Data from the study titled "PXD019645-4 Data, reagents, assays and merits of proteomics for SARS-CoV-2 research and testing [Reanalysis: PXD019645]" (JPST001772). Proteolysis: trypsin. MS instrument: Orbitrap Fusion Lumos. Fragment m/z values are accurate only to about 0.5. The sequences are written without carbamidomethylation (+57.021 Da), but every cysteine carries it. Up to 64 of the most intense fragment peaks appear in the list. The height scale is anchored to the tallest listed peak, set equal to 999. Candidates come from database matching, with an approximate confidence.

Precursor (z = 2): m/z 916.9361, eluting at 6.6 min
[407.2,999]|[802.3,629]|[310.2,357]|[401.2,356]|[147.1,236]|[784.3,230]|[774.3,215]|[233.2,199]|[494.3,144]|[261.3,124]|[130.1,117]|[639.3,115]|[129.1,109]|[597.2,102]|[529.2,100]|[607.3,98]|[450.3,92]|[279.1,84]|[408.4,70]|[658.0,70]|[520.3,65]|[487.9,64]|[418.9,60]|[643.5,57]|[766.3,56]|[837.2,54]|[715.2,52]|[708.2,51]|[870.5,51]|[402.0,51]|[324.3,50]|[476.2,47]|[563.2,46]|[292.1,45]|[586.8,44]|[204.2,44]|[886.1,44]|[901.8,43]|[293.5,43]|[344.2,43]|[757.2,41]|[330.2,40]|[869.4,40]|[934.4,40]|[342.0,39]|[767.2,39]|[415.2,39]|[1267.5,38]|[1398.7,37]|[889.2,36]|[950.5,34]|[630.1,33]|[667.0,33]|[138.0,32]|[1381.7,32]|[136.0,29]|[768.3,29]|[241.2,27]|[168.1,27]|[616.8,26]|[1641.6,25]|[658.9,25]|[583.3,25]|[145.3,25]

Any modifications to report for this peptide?
Modifications to report: none.

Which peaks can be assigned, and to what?
y1 = 147.1 | y2 = 310.2 | y3 = 407.2 | y4 = 520.3 | y5 = 607.3 | y8 = 934.4 | b3 = 401.2 | b4 = 529.2 | b6 = 715.2 | b7 = 802.3 | b8++ = 450.3 | b10++ = 563.2 | y1-NH3 = 130.1 | y2-H2O = 292.1 | b7-H2O = 784.3 | a13 = 1398.7 | a1 or y1-H2O = 129.1 | a7 or y14++ = 774.3 | immonium Y = 136.0

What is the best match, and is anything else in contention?
REDQEGSPPETSLPYK
ID confidence: 99%